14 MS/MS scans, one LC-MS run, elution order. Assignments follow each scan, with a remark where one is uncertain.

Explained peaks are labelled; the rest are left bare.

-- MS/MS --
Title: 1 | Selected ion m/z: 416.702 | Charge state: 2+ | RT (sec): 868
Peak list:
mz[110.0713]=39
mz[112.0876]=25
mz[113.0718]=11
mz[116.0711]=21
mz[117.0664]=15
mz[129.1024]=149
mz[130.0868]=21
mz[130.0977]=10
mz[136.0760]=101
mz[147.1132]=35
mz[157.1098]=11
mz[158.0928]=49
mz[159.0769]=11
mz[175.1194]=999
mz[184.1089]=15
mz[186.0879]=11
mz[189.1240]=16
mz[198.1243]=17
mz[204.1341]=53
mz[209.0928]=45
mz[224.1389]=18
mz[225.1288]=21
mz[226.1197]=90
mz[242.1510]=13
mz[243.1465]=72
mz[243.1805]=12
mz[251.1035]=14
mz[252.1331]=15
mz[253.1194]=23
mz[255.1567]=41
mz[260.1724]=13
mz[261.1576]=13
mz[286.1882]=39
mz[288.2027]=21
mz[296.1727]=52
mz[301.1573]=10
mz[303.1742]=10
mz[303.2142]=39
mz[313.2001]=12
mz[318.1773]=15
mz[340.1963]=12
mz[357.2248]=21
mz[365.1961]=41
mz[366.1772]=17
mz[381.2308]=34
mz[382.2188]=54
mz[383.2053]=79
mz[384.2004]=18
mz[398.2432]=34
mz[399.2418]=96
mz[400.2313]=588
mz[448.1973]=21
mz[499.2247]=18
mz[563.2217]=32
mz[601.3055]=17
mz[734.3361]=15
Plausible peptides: no peptide assigned

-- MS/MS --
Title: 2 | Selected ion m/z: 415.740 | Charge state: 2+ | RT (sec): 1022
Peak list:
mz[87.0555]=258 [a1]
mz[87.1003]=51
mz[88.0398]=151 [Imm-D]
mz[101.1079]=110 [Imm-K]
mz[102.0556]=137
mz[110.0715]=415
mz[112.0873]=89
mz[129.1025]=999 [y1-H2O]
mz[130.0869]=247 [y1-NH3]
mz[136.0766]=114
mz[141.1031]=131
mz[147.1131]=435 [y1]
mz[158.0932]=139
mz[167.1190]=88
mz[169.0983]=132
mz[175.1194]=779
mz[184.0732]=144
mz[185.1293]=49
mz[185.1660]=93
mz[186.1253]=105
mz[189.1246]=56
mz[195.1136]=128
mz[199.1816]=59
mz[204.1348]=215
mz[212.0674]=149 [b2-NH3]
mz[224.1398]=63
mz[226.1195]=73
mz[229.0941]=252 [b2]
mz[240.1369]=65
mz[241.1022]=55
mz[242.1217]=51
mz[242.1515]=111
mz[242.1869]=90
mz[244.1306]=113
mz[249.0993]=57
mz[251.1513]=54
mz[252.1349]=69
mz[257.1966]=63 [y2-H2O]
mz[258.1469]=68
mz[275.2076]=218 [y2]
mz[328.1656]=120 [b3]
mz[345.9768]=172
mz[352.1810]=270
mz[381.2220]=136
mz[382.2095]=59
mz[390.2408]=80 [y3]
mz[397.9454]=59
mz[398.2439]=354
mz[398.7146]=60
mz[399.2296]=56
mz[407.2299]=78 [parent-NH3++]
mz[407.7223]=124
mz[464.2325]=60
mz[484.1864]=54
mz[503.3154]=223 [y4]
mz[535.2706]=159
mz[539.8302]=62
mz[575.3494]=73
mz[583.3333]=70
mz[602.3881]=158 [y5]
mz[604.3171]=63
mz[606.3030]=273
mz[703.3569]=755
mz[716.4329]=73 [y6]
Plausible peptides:
  NNVIDKK	95%
Modified residues: none
Calculated mass: 829.4658 Da
Cleavages seen: 6 of 6
Stretches of unproven order: none

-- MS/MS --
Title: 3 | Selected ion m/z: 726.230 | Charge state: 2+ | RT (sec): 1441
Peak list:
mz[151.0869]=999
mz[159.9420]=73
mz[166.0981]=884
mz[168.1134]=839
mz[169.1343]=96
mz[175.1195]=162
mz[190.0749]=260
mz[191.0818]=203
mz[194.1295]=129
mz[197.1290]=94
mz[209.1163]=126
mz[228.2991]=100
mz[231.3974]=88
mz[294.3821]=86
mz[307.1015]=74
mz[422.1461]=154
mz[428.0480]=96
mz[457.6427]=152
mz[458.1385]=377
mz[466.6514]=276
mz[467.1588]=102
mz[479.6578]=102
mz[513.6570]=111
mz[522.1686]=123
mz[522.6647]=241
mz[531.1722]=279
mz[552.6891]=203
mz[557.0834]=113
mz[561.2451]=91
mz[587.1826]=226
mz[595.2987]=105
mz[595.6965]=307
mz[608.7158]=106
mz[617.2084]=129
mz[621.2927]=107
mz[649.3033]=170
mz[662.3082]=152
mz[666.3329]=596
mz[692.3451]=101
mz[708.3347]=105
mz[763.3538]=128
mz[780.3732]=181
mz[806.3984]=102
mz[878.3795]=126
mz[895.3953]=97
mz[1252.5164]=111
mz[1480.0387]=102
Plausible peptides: no reliable match

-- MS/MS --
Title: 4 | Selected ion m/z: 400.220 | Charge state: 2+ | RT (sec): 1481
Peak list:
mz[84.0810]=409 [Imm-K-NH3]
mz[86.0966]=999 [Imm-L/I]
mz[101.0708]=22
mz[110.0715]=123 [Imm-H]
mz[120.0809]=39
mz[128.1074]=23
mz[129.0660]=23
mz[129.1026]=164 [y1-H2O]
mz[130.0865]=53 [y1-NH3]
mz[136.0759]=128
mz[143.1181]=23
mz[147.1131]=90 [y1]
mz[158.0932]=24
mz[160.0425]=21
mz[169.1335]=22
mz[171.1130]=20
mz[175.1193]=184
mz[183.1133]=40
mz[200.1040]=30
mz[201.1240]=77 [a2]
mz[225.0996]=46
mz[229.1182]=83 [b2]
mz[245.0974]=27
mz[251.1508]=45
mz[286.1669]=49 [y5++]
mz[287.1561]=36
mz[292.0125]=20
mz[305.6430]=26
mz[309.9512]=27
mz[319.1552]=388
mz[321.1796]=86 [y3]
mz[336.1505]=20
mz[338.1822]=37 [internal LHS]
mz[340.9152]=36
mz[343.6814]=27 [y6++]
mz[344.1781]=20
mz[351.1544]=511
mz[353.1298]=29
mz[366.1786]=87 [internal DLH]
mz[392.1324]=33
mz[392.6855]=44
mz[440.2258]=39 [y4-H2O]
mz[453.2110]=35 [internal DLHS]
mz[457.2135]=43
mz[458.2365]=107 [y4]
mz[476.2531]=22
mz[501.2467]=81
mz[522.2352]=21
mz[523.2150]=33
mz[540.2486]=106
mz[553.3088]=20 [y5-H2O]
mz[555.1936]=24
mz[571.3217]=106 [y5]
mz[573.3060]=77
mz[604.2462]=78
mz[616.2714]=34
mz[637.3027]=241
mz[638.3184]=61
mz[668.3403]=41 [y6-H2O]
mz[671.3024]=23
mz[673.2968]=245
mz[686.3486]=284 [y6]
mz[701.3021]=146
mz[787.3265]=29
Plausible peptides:
  IDLHSSK	80%

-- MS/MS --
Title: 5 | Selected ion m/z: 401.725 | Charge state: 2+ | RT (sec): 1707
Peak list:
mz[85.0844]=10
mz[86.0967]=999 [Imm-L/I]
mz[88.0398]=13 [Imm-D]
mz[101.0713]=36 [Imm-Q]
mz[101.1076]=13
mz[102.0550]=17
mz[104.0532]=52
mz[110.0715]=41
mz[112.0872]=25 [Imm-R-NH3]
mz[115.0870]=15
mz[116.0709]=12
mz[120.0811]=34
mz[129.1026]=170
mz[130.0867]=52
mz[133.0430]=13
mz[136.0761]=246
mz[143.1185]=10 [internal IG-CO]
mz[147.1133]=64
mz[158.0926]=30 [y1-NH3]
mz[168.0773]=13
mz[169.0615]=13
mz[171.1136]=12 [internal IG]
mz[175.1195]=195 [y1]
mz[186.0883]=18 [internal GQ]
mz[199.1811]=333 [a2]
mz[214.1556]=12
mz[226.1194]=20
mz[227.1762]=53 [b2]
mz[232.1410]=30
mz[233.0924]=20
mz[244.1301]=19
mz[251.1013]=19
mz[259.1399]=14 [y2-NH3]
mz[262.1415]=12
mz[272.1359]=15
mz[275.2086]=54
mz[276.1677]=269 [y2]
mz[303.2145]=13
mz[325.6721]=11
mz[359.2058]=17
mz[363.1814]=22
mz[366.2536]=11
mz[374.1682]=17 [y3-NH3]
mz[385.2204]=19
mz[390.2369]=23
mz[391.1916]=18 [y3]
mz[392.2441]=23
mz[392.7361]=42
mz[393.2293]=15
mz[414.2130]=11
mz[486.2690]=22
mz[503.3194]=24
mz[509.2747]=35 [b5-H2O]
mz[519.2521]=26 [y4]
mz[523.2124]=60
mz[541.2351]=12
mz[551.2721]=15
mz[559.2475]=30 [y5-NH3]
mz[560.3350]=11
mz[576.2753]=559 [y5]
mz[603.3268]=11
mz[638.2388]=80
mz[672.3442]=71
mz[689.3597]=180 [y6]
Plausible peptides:
  IIGQDTR	98%
Modified residues: none
Calculated mass: 801.4345 Da
Cleavages seen: 6 of 6
Stretches of unproven order: none

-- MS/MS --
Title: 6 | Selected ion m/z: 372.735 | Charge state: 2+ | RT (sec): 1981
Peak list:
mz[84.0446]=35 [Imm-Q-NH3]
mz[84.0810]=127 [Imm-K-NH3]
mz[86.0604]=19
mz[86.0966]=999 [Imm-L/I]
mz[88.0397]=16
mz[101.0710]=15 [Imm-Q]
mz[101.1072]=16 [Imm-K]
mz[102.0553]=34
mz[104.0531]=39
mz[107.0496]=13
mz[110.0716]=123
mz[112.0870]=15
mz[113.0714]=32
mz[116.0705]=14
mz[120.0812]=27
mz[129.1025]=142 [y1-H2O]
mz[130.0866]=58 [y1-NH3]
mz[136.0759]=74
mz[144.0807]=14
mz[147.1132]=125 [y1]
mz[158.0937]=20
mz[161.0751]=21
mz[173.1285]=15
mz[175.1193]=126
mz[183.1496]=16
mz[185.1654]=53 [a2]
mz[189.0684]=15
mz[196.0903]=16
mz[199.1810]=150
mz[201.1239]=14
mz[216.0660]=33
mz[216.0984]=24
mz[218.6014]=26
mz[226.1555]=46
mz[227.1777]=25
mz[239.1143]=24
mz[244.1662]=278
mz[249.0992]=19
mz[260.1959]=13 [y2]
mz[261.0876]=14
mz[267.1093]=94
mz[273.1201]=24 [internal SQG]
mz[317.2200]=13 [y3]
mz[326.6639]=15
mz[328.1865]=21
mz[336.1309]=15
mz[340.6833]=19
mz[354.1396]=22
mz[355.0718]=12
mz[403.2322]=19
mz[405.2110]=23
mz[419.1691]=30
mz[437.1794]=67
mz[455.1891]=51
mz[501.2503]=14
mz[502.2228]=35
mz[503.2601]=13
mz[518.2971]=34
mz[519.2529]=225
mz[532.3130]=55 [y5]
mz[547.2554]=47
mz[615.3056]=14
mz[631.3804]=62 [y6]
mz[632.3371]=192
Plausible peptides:
  LVSQGIK	75%

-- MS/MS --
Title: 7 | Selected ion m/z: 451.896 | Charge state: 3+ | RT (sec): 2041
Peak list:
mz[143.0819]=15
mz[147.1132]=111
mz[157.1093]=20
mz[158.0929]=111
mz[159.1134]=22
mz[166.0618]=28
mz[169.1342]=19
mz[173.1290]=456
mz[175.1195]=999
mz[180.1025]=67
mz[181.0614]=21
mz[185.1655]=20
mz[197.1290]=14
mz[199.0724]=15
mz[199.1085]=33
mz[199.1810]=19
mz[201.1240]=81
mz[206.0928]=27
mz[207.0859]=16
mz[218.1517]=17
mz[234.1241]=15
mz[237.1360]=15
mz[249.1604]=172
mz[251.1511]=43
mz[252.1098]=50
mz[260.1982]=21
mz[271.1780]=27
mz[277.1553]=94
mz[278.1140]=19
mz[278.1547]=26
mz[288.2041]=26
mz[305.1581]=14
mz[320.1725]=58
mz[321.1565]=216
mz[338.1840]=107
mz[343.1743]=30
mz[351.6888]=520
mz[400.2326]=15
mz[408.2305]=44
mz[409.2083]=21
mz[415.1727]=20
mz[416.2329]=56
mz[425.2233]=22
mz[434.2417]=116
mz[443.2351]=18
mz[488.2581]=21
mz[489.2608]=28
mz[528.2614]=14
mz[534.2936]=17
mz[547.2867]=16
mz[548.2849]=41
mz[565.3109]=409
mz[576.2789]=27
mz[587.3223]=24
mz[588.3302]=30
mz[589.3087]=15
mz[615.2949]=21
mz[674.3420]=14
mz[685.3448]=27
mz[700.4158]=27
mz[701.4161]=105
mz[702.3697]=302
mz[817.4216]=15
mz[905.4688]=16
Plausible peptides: unknown

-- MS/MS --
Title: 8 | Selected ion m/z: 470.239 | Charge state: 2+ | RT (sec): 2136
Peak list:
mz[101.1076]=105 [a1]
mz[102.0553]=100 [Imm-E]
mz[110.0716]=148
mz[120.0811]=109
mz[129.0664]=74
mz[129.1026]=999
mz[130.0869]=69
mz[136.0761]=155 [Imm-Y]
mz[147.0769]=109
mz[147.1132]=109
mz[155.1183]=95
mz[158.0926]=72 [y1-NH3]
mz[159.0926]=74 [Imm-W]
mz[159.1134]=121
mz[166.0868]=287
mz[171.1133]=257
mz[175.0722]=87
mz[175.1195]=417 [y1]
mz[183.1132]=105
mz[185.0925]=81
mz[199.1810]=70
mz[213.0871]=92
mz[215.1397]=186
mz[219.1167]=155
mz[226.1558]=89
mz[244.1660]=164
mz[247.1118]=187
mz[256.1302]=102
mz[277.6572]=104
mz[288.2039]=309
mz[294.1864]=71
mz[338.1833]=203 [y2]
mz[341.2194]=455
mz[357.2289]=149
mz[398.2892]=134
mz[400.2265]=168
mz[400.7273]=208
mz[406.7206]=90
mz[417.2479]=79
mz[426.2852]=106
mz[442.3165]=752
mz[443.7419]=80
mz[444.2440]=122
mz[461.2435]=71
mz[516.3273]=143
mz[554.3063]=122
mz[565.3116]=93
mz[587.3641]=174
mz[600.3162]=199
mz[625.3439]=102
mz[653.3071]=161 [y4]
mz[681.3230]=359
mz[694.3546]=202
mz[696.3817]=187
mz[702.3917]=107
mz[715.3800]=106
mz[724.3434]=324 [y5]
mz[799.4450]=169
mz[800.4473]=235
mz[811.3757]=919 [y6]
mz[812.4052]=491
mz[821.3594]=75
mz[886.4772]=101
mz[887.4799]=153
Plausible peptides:
  KSAWEYR	90%
Modified residues: none
Calculated mass: 938.4610 Da
Cleavages seen: 5 of 6
Stretches of unproven order: W4-E5

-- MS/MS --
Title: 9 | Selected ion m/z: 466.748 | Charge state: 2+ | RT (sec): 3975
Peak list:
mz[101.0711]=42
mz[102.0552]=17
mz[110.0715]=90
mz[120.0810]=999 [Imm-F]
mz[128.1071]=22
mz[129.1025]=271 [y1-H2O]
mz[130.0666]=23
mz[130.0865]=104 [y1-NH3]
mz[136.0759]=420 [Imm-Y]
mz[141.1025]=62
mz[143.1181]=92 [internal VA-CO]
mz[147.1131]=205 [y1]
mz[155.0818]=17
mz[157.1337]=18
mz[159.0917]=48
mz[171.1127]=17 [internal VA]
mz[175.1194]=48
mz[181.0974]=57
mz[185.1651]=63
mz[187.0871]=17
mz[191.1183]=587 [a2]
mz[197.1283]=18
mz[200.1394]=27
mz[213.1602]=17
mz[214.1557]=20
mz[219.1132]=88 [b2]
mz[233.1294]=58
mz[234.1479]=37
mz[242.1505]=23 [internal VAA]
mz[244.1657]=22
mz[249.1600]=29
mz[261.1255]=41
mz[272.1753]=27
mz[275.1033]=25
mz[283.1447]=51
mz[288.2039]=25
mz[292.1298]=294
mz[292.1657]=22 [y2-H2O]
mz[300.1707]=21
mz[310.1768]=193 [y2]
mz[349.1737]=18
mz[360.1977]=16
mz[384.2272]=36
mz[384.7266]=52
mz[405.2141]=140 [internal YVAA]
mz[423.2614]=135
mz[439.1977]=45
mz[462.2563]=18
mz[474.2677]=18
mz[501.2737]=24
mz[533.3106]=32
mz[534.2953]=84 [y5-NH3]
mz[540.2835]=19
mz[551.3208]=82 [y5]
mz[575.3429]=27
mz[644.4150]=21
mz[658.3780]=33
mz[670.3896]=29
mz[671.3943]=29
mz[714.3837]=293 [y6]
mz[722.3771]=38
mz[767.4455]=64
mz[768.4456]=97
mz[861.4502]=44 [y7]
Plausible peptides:
  AFYVAAYK	85%
Modified residues: none
Calculated mass: 931.4804 Da
Cleavages seen: 5 of 7
Stretches of unproven order: V4-A6

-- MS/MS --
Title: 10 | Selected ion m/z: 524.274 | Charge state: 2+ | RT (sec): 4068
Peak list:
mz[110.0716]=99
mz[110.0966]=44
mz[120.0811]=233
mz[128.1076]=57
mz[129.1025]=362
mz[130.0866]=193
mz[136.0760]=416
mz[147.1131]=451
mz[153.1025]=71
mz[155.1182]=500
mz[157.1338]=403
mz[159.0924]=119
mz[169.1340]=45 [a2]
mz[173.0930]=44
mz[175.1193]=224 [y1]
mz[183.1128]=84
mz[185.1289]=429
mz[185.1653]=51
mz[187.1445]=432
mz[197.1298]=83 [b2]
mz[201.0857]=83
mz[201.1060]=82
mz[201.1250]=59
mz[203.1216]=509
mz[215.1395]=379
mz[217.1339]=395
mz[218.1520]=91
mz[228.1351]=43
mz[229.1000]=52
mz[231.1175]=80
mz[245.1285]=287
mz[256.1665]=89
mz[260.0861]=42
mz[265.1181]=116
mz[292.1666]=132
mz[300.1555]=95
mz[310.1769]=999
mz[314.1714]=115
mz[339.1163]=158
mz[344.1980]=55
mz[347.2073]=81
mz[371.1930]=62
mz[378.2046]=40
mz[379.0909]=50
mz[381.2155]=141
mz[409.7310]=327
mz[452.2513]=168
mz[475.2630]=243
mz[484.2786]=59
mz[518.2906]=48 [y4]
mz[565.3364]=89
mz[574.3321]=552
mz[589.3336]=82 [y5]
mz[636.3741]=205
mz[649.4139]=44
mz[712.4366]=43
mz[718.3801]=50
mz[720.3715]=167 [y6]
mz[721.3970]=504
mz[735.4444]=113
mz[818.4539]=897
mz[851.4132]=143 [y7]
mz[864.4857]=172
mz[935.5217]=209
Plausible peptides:
  VPMMATLER	75%
Likely also present: IAEVALAYAK (2+, m/z 524.80): y1 = 147.1131, b2 = 185.1289, y2 = 218.1520, b3 = 314.1714, y3 = 381.2155, y4 = 452.2513, b5 = 484.2786, y5 = 565.3364, y6 = 636.3741, y7 = 735.4444, y8 = 864.4857, y9 = 935.5217

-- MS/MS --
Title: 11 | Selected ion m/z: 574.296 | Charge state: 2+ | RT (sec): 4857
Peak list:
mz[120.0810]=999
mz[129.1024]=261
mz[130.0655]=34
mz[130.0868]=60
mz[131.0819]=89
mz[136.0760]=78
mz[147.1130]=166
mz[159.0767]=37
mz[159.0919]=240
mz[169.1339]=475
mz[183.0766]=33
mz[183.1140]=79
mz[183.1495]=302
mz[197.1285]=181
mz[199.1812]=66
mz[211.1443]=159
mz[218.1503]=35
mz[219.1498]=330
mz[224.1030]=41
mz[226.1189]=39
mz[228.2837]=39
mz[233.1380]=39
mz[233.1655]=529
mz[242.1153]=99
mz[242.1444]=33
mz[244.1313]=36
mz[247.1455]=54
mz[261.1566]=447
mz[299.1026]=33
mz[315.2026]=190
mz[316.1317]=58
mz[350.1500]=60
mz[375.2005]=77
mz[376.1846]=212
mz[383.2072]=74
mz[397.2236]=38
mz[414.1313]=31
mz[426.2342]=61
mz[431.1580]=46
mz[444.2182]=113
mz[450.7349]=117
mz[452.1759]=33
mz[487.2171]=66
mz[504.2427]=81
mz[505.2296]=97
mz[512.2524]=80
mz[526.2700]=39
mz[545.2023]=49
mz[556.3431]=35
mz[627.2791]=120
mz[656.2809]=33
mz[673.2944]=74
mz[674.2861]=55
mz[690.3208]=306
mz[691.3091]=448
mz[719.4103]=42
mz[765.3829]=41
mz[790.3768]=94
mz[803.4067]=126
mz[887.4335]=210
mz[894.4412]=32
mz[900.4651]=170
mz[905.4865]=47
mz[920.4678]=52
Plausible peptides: unknown

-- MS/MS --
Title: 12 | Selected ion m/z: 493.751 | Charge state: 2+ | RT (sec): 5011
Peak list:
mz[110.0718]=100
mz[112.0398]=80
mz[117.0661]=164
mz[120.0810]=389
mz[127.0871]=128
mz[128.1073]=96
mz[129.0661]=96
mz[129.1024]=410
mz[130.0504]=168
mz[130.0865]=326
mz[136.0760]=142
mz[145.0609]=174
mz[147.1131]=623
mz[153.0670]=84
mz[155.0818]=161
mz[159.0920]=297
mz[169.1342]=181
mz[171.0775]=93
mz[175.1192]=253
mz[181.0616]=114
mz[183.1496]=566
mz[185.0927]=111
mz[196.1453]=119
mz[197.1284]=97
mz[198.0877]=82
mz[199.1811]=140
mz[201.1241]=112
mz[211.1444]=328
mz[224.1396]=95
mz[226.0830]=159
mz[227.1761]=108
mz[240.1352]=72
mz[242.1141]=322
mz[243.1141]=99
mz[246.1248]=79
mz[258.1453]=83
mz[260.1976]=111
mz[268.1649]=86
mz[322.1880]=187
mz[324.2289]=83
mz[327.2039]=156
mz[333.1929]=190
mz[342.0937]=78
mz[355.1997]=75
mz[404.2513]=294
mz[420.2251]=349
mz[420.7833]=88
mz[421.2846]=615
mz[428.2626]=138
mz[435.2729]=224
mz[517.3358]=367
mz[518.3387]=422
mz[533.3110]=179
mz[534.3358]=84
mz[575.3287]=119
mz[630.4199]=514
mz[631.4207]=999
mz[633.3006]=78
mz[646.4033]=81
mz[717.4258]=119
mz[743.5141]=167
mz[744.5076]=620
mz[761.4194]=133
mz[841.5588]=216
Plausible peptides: not identified
Some peaks fit a peptide that may have been co-isolated: SGPLLLGSIK (2+, m/z 492.81): b2 = 145.0609, y1 = 147.1131, b3 = 242.1141, y2 = 260.1976, b4 = 355.1997, y4 = 404.2513, y5 = 517.3358, y6 = 630.4199

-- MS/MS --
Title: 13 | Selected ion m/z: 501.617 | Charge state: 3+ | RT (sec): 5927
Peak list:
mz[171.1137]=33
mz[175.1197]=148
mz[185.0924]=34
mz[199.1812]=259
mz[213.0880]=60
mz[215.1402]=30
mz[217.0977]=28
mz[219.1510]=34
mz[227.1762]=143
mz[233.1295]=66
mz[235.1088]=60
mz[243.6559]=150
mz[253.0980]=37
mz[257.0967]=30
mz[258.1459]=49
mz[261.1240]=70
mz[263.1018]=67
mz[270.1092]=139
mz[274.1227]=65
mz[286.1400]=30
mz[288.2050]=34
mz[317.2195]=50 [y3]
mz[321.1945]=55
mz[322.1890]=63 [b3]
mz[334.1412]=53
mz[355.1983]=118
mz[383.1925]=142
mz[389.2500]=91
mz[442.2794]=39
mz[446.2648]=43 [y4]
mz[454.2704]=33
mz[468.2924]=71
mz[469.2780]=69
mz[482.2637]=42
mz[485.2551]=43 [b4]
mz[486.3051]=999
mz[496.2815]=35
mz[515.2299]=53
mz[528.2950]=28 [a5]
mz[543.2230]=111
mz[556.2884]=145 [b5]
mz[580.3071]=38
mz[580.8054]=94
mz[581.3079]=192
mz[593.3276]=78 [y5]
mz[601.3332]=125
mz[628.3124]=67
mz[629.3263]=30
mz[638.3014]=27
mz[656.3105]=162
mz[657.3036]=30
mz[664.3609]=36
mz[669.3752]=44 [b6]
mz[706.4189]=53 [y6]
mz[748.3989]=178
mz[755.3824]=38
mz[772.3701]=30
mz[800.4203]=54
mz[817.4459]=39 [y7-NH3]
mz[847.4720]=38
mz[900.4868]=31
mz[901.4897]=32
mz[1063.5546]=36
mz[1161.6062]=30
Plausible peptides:
  ALHYAIQLFEGLK	90%
Modified residues: none
Calculated mass: 1501.8293 Da
Cleavages seen: 8 of 12
Stretches of unproven order: A1-H3, G11-K13

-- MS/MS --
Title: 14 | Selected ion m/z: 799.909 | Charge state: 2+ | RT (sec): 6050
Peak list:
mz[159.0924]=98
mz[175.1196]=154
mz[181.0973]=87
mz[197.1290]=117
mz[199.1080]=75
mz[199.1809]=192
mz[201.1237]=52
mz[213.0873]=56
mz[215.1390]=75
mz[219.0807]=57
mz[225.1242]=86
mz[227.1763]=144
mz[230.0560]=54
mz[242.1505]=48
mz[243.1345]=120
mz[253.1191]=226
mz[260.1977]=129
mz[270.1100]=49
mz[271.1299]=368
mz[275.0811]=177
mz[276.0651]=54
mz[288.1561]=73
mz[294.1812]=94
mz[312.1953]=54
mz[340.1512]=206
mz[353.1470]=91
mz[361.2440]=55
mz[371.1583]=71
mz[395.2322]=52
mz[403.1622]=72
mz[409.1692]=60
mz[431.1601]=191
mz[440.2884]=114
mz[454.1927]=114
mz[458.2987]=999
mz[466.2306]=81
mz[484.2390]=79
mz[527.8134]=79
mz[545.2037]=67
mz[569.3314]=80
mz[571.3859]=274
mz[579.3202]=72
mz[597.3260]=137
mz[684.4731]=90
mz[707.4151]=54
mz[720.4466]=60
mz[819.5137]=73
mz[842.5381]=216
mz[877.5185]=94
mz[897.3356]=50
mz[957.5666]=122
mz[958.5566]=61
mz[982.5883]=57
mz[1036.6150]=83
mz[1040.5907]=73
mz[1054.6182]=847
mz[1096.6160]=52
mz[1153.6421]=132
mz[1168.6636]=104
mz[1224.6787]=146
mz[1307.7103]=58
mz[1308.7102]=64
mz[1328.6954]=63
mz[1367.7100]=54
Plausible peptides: not identified

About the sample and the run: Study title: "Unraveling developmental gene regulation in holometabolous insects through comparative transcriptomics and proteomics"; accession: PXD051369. Organism of origin: Bombyx mori. Conditions of this sample: material: whole animal; time: pupa, day 3 post-pupation; stage: pupa. Digested with trypsin. Measured on Orbitrap Exploris 480 (HCD).